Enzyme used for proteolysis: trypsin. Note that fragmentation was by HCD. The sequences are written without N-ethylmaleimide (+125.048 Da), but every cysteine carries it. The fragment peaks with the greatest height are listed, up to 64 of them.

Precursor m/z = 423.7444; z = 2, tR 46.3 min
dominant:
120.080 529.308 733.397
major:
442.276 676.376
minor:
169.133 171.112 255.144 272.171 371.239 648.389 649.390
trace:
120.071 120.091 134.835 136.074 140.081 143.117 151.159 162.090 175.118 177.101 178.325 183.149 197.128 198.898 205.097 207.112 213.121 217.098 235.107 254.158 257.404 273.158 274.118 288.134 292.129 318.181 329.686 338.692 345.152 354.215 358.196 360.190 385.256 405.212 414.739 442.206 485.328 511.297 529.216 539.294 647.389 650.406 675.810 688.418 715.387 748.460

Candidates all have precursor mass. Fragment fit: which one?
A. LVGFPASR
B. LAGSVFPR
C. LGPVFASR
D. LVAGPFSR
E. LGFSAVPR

E

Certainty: 99%
Fragment ions: y_7 (733.397) | y_5 (529.308) | F immonium (120.080) | y_4 (442.276) | y_6 (676.376) | y_2 (272.171) | b_2 (171.112) | y_3 (371.239) | internal VP-CO (169.133) | y_2-NH3 (255.144) | y_1 (175.118) | internal FS-CO (207.112) | internal FS (235.107) | y_6++ (338.692) | y_7-H2O (715.387) | a_2 (143.117) | internal VP (197.128) | y_7-H2O++ (358.196) | internal GF-CO (177.101) | b_3 (318.181) | y_6-H2O++ (329.686) | parent-H2O++ (414.739) | internal GFS (292.129) | y_5-H2O (511.297) | b_4 (405.212) | internal GFS-H2O (274.118) | internal FS-H2O (217.098) | y_3-NH3 (354.215) | internal GF (205.097)